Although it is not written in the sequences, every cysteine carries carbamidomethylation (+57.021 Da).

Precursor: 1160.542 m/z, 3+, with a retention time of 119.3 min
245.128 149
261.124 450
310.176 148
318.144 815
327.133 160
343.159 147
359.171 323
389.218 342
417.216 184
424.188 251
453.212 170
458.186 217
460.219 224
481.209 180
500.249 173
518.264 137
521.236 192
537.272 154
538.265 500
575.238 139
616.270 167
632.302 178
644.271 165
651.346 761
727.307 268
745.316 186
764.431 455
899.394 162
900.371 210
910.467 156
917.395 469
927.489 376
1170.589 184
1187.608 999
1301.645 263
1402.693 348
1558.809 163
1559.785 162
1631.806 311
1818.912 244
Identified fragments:
310.176 → y2
538.265 → y4
651.346 → y5
764.431 → y6
927.489 → y7
1187.608 → y9
1301.645 → y10
1402.693 → y11
1558.809 → y13
1818.912 → y15
343.159 → b3
458.186 → b4
917.395 → b8
521.236 → y4-NH3
261.124 → y4-NH3++
910.467 → y7-NH3
537.272 → y8-NH3++
1170.589 → y9-NH3
899.394 → b8-H2O
900.371 → b8-NH3
245.128 → int PF
318.144 → int PGY
327.133 → int YY
359.171 → int PFN
417.216 → int PYGV
424.188 → int PYY
460.219 → int PFNT
481.209 → int PGYY
518.264 → int PYGVT
632.302 → int PYGVTN
644.271 → int PGYYY
745.316 → int PGYYYT
Assignment: DLNDPFNTPGYYYTPYGVTNPYYILNNYK
How sure: strong
Not ruled out: n/a
Intensity explained: 85%
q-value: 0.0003
Neutral mass: 3478.604 Da

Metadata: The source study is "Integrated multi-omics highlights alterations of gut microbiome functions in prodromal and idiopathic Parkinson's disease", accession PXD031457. Multi-omics study (metagenomics, metatranscriptomics, metabolomics and metaproteomics) of fecal microbiomes from people with Parkinson's disease, people with idiopathic REM sleep behaviour disorder (a prodrome of Parkinson's disease) and healthy controls. These runs are label-free metaproteomics of stool samples, aimed at functional differences of the gut microbiome between the groups. Sample details: organism: human gut metagenome; material: feces. Cleaved with trypsin. Mass spectrometer: Q Exactive HF.